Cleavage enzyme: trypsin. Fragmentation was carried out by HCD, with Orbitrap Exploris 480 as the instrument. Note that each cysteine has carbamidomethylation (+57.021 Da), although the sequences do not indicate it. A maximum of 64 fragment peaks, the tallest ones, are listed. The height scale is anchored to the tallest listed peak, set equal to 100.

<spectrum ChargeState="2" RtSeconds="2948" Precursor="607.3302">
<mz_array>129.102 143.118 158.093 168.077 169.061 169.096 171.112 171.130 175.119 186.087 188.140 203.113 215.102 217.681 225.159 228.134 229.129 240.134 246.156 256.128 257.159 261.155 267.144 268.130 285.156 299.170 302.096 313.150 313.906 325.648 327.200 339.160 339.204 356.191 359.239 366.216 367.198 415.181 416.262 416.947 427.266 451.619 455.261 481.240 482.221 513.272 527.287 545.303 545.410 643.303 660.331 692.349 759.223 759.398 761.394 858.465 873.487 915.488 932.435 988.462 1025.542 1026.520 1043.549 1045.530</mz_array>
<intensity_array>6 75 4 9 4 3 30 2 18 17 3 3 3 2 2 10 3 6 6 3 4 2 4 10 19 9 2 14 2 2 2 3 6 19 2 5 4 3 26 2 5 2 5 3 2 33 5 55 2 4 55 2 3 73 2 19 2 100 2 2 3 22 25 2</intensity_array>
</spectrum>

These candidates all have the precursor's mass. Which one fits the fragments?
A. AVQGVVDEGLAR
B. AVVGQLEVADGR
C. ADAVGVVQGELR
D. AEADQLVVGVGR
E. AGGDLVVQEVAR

Answer: A (AVQGVVDEGLAR).

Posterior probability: 99%
Identified fragments: 143.118 is a2, 158.093 is y1-NH3, 171.112 is b2, 175.119 is y1, 186.087 is int. QG, 215.102 is int. VD, 228.134 is int. VQ, 229.129 is y2-NH3, 246.156 is y2, 285.156 is int. VQG, 299.170 is b3, 302.096 is int. DEG, 356.191 is b4, 359.239 is y3, 415.181 is int. DEGL, 416.262 is y4, 427.266 is a5, 455.261 is b5, 513.272 is y10-H2O^2, 527.287 is y5-H2O, 545.303 is y5, 643.303 is y6-NH3, 660.331 is y6, 759.398 is y7, 858.465 is y8, 915.488 is y9, 1025.542 is y10-H2O, 1026.520 is y10-NH3, 1043.549 is y10